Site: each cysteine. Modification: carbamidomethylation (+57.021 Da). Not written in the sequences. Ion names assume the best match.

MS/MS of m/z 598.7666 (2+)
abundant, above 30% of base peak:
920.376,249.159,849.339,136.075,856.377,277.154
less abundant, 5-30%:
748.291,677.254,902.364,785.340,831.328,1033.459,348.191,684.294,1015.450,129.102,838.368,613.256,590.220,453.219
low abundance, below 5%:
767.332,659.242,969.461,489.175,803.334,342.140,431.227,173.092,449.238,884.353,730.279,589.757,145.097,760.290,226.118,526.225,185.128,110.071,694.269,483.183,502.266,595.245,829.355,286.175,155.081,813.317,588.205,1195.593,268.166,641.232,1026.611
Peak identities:
ion	m/z
y3	342.14
y4	489.18
y5	590.22
y6	677.25
y7	748.29
y8	849.34
y9	920.38
y10	1033.46
b2	277.15
b3	348.19
b4	449.24
y5-CH4SO	526.23
y6-CH4SO	613.26
y6-H2O	659.24
y7-CH4SO	684.29
y7-H2O	730.28
y8-CH4SO	785.34
y8-H2O	831.33
y9-CH4SO	856.38
y9-H2O	902.36
y10-CH4SO	969.46
y10-H2O	1015.45
b4-H2O	431.23
b5-H2O	502.27
a2	249.16
p-H2O++	589.76
internal-AT-CO	145.10
internal-AT-H2O	155.08
internal-AT	173.09
internal-LA	185.13
internal-LAT-H2O	268.17
internal-LAT	286.18
imm. H	110.07
imm. Y	136.08
Sequence: YLATASTM(ox)DHA
Reliability: secure
Other candidates: none found
Modified residues: oxidation on M8; Error: +0.6 ppm; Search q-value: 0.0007; Source protein: Myelin basic protein (MBP, P02686); Order not shown by the fragments: D9-A11

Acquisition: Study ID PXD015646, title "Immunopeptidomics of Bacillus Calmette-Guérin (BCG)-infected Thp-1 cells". Recorded for this sample: organism: Homo sapiens infected with Mycobacterium bovis BCG; strain: THP-1; material: macrophage-like cells (PMA-differentiated); treatment: infection with BCG-GFP; extract: HLA class I-bound peptides (W6/32 immunoprecipitation); fraction: pooled even HPLC fractions. There was no protease digestion in this experiment. Acquisition was done on Orbitrap Fusion Lumos.